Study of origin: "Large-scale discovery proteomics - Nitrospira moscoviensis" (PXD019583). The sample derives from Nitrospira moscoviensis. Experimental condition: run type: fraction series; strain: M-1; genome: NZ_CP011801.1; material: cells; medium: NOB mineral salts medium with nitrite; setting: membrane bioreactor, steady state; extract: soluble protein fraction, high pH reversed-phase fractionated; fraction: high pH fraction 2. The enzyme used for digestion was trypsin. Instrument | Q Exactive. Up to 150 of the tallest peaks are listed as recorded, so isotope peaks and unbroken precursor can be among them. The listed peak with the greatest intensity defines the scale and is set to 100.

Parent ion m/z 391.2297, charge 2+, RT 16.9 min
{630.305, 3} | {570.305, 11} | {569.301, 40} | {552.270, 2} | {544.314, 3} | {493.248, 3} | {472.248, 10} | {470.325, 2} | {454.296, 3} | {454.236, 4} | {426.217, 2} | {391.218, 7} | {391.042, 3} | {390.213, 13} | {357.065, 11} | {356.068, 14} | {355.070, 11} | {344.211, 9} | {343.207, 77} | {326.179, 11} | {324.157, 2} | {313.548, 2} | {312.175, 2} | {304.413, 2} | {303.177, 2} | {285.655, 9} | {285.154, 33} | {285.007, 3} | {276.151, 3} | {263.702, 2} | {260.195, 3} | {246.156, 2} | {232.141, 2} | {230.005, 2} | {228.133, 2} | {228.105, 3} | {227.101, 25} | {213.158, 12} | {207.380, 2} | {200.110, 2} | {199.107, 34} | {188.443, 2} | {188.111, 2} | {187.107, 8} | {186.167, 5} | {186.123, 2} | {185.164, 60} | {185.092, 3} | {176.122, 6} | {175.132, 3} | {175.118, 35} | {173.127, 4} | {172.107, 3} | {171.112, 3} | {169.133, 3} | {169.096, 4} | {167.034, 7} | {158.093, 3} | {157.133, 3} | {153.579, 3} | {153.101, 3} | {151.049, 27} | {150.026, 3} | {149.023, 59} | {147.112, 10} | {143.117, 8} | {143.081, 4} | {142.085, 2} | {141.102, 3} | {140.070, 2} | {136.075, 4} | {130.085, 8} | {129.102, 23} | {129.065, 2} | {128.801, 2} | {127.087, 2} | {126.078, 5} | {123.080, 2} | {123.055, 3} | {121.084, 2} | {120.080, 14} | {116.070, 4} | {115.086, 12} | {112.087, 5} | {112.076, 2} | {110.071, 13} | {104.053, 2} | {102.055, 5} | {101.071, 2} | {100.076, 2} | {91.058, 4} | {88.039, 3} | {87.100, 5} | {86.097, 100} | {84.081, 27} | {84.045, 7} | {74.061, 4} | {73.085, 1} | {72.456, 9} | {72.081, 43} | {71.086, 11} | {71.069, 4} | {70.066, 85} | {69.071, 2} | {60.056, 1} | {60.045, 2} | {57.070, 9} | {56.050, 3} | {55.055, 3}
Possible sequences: {"LVPEPAR": "confident"}
Modified residues: none; Molecular formula: C35H60N10O10; Theoretical neutral mass: 780.4494 Da; Error: -5.8 ppm; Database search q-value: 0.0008; From protein: histidine kinase (NITMOv2_0714, A0A0K2G890); Residues: 515-521; Protein's organism: Nitrospira moscoviensis; Neutral mass: 780.445 Da; Stretches of unproven order: L1-V2
Annotated peaks:
ion	m/z
imm. P	70.066
imm. P isotope	71.069
imm. V	72.081
imm. V isotope	73.085
imm. E-18	84.045
imm. L/I	86.097
imm. L/I isotope	87.100
imm. E	102.055
imm. R-17	112.087
internal PA-28	141.102
y1-17	158.093
internal PA	169.096
y1	175.118
y1 isotope	176.122
a2	185.164
a2 isotope	186.167
internal PE-28	199.107
internal PE-28 isotope	200.110
b2	213.158
internal PE	227.101
internal PE isotope	228.105
y2	246.156
y5-18(2+)	276.151
y5(2+)	285.154
y5(2+) isotope	285.655
y3-17	326.179
y3	343.207
y3 isotope	344.211
y4-18	454.236
y4	472.248
y5-17	552.270
y5	569.301
y5 isotope	570.305